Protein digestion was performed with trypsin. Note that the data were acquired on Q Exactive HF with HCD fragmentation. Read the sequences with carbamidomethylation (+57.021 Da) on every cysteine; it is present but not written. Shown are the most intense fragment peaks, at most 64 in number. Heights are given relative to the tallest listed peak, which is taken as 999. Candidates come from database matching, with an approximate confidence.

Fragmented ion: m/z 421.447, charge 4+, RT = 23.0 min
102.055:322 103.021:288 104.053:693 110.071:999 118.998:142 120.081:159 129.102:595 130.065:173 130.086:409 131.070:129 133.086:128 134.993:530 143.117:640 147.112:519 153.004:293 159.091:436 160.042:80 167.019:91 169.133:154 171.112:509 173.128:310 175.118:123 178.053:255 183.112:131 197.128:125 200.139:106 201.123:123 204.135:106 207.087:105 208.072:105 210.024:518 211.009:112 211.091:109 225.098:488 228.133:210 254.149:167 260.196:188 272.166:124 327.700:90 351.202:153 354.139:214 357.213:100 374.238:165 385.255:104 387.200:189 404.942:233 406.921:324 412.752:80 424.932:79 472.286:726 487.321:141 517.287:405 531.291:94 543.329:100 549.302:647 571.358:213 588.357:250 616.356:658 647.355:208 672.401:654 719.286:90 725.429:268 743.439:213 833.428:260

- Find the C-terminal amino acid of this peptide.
  The residue is lysine (K).

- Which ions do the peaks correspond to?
  147.112: y1, 260.196: y2, 374.238: y3, 487.321: y4, 647.355: y5, 833.428: y6, 129.102: y1-H2O, 130.086: y1-NH3, 357.213: y3-NH3, 354.139: internal SHE, 102.055: Imm-E, 104.053: Imm-M, 110.071: Imm-H, 159.091: Imm-W

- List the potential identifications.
  #1 MSHEPMHWCLNLK (firm)

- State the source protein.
  Testis-specific serine kinase substrate (Tsks, O54887), residues 62 to 74.